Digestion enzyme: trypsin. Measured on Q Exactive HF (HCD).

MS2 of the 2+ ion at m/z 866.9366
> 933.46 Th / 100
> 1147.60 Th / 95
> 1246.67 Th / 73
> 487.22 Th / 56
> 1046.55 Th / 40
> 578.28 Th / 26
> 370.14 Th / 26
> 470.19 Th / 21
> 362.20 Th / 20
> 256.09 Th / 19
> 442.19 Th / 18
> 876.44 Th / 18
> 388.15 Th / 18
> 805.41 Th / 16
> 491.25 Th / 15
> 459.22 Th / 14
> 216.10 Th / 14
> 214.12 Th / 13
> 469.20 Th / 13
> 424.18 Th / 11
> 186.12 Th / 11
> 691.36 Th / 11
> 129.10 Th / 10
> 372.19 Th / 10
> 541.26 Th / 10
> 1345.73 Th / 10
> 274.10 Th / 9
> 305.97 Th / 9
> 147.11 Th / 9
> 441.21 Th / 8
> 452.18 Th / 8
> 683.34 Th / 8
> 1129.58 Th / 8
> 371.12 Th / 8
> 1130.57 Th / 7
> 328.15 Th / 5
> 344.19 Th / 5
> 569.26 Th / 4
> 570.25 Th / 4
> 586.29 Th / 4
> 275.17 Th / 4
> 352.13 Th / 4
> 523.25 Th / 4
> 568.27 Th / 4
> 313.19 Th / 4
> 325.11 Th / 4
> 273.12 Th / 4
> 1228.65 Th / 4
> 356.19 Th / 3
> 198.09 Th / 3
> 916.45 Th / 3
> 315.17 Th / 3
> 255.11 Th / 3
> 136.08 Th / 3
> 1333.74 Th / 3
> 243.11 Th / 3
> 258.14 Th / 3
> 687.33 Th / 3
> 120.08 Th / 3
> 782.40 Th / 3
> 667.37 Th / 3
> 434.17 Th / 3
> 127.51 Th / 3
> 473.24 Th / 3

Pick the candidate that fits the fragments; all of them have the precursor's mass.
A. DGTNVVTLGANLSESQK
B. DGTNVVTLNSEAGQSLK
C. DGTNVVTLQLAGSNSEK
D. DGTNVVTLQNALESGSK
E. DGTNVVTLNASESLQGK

DGTNVVTLGANLSESQK, labeled A. Compare the matched b and y ions: 18 for A, 11 for B, 12 for C, 13 for D and 11 for E.

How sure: 0.99
Assigned peaks: 933.46 is y9; 1147.60 is y11; 1246.67 is y12; 487.22 is b5; 1046.55 is y10; 578.28 is y5; 370.14 is b4-H2O; 470.19 is b5-NH3; 362.20 is y3; 256.09 is b3-H2O; 876.44 is y8; 388.15 is b4; 805.41 is y7; 491.25 is y4; 459.22 is a5; 216.10 is int. TN; 214.12 is int. NV; 469.20 is b5-H2O; 186.12 is int. NV-CO; 691.36 is y6; 129.10 is y1-H2O; 372.19 is int. GTNV; 1345.73 is y13; 274.10 is b3; 147.11 is y1; 1129.58 is y11-H2O; 371.12 is b4-NH3; 1130.57 is y11-NH3; 344.19 is y3-H2O; 569.26 is b6-NH3; 586.29 is b6; 275.17 is y2; 568.27 is b6-H2O; 313.19 is int. NVV; 273.12 is int. GTN; 1228.65 is y12-H2O; 356.19 is int. LGAN; 198.09 is int. TN-H2O; 916.45 is y9-NH3; 315.17 is int. TNV; 255.11 is int. GTN-H2O; 243.11 is int. GAN; 258.14 is y2-NH3; 687.33 is b7; 782.40 is b8-H2O; 473.24 is y4-H2O